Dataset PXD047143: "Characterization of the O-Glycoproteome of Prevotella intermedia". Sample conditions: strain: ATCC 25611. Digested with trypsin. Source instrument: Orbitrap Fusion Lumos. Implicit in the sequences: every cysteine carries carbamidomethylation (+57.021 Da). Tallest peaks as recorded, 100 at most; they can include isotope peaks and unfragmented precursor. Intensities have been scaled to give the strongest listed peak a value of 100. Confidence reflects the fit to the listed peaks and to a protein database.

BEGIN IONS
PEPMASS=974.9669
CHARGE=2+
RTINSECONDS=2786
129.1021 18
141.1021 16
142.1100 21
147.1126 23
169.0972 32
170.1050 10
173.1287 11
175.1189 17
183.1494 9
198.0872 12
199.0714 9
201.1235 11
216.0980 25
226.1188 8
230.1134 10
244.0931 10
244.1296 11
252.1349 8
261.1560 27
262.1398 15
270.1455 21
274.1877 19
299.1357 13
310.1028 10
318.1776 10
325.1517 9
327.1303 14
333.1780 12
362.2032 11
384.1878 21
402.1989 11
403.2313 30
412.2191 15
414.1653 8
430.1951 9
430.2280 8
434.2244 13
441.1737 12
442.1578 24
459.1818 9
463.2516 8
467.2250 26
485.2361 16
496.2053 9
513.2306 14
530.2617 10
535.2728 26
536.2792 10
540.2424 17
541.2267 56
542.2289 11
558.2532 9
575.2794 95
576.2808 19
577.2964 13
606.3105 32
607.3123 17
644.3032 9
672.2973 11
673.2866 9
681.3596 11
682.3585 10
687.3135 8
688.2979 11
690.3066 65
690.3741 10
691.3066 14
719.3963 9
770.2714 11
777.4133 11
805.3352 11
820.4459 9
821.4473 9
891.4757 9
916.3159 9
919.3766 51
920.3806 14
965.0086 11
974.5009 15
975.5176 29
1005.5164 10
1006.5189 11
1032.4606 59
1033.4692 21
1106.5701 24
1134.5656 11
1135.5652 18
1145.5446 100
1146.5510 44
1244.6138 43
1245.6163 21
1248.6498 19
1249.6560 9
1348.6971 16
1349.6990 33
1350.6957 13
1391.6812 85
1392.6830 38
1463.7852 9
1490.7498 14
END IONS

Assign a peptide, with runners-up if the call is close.
QSENVFVLINDN[+0.9840]GDEVR
Confidence: secure, 99%
Other candidates: none

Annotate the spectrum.
1145.5446 y10, 575.2794 y5, 1391.6812 y12, 690.3066 y6, 1032.4606 y9, 541.2267 b5-NH3, 919.3766 y8, 1146.5510 y10 13C, 1244.6138 y11, 1392.6830 y12 13C, 403.2313 y3, 216.0980 b2, 442.1578 b4-NH3, 1245.6163 y11 13C, 1033.4692 y9 13C, 274.1877 y2, 576.2808 y5 13C, 540.2424 b5-H2O, 175.1189 y1, 691.3066 y6 13C, 1490.7498 y13, 327.1303 b3-H2O, 920.3806 y8 13C, 198.0872 b2-H2O, 441.1737 b4-H2O, 672.2973 y6-H2O, 688.2979 b6-NH3, 805.3352 y7, 542.2289 b5-NH3 13C, 530.2617 a5, 244.0931 EN internal, 430.1951 SENV internal, 199.0714 b2-NH3, 558.2532 b5, 459.1818 b4, 687.3135 b6-H2O

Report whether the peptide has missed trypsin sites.
Missed cleavages: none.

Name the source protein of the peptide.
DUF4738 domain-containing protein (CTI16_03070, A0A1P8JLK4), residues 93 to 109 (shared; other genes: 7).